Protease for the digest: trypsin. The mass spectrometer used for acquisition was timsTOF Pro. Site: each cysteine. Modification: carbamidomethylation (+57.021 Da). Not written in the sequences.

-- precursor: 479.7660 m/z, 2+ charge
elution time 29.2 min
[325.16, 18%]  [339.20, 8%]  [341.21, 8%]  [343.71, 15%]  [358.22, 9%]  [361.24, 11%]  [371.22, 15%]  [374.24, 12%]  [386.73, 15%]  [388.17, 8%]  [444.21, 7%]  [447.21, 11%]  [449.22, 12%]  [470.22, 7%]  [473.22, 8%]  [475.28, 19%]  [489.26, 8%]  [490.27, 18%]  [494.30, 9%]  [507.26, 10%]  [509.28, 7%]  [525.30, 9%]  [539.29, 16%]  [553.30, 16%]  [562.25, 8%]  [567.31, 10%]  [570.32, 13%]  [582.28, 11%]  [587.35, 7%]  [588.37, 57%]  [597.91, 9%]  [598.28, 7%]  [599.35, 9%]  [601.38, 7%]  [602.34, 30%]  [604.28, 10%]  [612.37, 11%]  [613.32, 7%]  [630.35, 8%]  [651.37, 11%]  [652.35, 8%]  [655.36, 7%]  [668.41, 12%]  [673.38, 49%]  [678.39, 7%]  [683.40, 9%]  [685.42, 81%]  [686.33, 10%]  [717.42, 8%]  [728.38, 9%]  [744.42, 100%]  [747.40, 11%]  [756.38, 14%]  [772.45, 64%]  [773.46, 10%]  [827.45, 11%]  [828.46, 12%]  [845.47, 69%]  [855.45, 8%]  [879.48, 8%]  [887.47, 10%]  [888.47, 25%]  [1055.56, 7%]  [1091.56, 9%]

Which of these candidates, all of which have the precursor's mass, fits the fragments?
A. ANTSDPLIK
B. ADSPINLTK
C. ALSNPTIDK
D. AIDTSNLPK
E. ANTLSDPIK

B; ADSPINLTK. Ion matches (b and y): 1 for A, 8 for B, 1 for C, 1 for D and 1 for E.

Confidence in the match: 99%
Annotation:
  361.24 y3
  386.73 y7 2+
  475.28 y4
  588.37 y5
  598.28 b6
  668.41 y6-NH3
  685.42 y6
  772.45 y7
  887.47 y8